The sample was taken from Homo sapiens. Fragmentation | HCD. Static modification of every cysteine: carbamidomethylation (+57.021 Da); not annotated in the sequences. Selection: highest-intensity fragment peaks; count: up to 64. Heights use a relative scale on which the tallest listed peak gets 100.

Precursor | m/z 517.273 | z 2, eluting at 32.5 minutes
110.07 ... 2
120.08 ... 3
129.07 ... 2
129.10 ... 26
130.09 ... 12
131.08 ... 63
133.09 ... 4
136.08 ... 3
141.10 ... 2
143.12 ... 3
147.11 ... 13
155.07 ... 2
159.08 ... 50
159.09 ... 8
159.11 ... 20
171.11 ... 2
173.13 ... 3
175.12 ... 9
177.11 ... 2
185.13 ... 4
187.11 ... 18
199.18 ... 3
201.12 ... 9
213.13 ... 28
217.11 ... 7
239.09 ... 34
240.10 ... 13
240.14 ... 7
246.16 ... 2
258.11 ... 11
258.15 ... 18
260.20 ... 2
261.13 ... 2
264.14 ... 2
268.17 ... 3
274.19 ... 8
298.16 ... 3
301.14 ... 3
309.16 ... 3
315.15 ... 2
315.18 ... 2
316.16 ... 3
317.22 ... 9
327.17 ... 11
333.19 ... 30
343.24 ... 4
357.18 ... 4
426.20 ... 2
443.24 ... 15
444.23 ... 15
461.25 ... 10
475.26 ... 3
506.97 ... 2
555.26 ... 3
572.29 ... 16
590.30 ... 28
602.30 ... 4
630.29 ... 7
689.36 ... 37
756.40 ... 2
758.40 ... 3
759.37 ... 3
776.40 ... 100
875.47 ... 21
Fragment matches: 147.11 = y1 +K | 333.19 = y2 +W | 461.25 = y3 +Q | 590.30 = y4 +E | 689.36 = y5 +V | 776.40 = y6 +S | 875.47 = y7 +V | 159.08 = b2 +SA | 258.15 = b3 +V | 129.10 = y1-H2O | 130.09 = y1-NH3 | 443.24 = y3-H2O | 444.23 = y3-NH3 | 572.29 = y4-H2O | 759.37 = y6-NH3 | 240.14 = b3-H2O | 327.17 = b4-H2O | 131.08 = a2 | 143.12 = internal-AV-CO | 159.11 = internal-VS-CO | 171.11 = internal-AV | 187.11 = internal-VS | 240.10 = internal-EQ-H2O | 258.11 = internal-EQ | 315.15 = internal-QW | 357.18 = internal-VEQ | 159.09 = imm W
Top candidate: SAVSVEQWK
Estimated confidence: secure, 99%
Other candidates: none
Mods: none | Formula: C46H72N12O15 | Calculated monoisotopic mass: 1032.5240 Da | Protein match: General transcription and DNA repair factor IIH helicase/translocase subunit XPB (ERCC3, P19447) | Protein positions: 367-375 | Taxon: Homo sapiens | Neutral mass: 1032.531 Da | Order not shown by the fragments: S1-A2